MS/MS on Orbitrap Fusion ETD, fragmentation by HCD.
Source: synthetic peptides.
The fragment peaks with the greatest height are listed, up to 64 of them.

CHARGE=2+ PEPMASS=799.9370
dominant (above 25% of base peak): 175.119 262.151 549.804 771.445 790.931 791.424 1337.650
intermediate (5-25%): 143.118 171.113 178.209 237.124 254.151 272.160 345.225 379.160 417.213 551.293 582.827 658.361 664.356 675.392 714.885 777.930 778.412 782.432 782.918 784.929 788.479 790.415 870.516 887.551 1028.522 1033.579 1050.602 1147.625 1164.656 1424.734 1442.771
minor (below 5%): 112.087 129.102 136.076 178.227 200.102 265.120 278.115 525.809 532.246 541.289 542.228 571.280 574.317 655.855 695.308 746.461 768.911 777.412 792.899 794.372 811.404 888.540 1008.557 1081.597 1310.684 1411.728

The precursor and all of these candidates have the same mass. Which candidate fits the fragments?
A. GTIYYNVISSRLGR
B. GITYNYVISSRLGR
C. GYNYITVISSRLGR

Best fit: B
Totals of matched b and y ions: 12 for A, 16 for B and 8 for C.

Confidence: near certain
Labelled peaks: 112.087 -> immonium R-NH3 | 136.076 -> immonium Y | 143.118 -> a2 | 171.113 -> b2 | 175.119 -> y1 | 237.124 -> internal TY-CO | 254.151 -> b3-H2O | 265.120 -> internal TY | 272.160 -> b3 | 278.115 -> internal YN | 345.225 -> y3 | 379.160 -> internal TYN | 417.213 -> b4-H2O | 525.809 -> y9 2+ | 532.246 -> b5-NH3 | 542.228 -> internal TYNY | 574.317 -> y10-NH3 2+ | 582.827 -> y10 2+ | 655.855 -> y11-NH3 2+ | 658.361 -> y6-NH3 | 664.356 -> y11 2+ | 675.392 -> y6 | 695.308 -> b6-NH3 | 714.885 -> y12 2+ | 771.445 -> y13 2+ | 788.479 -> y7 | 790.931 -> precursor-H2O 2+ | 791.424 -> precursor-NH3 2+ | 794.372 -> b7-NH3 | 811.404 -> b7 | 870.516 -> y8-NH3 | 887.551 -> y8 | 888.540 -> y8 iso1 | 1033.579 -> y9-NH3 | 1050.602 -> y9 | 1147.625 -> y10-NH3 | 1164.656 -> y10 | 1310.684 -> y11-NH3 | 1411.728 -> y12-NH3 | 1424.734 -> b13